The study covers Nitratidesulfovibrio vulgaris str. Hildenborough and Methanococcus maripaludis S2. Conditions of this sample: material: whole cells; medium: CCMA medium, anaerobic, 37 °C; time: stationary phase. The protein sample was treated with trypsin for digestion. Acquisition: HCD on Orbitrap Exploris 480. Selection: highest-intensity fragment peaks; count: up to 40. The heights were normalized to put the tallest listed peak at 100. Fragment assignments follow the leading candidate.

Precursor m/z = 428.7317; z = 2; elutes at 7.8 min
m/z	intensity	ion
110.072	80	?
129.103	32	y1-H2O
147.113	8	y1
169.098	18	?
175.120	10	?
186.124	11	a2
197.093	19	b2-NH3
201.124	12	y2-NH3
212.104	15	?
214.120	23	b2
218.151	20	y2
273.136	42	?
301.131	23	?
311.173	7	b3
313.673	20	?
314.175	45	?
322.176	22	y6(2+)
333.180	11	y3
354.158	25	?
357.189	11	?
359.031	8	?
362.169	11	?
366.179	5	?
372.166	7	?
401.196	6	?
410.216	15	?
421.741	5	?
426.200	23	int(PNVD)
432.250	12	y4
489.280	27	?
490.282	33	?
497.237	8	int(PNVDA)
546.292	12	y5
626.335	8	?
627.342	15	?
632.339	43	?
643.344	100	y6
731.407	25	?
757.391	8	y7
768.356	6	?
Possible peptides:
- VNPNVDAK	secure, 99%
Modifications: none
Calculated mass: 855.4450 Da
Mass error: +4.5 ppm
Matched intensity: 39%
Bonds covered: 7 of 7
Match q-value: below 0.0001
Precursor neutral mass: 855.449 Da
Stretches of unproven order: none